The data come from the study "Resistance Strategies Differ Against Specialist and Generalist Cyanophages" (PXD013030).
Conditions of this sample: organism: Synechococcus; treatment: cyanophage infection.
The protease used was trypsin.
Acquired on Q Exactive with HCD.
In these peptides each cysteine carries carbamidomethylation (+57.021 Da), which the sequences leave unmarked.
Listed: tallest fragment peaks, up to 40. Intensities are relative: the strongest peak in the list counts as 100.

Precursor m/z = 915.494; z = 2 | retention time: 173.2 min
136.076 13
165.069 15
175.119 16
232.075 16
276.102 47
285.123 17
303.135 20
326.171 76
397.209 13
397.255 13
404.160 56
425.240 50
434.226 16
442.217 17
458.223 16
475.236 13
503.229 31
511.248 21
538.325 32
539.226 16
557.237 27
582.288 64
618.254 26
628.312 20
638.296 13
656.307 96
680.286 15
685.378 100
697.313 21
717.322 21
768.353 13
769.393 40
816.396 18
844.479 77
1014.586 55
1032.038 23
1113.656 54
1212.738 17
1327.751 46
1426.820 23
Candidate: M[Oxidation]QNVEVVVAPSLLTEGK 85%
Formula: C79H136N20O27S
Backbone bonds with an ion: 6 of 16
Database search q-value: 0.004
Neutral mass: 1828.973 Da
Annotation: y4 434.226, y8 844.479, y10 1014.586, y11 1113.656, b2 276.102, b5 618.254, b6 717.322, b7 816.396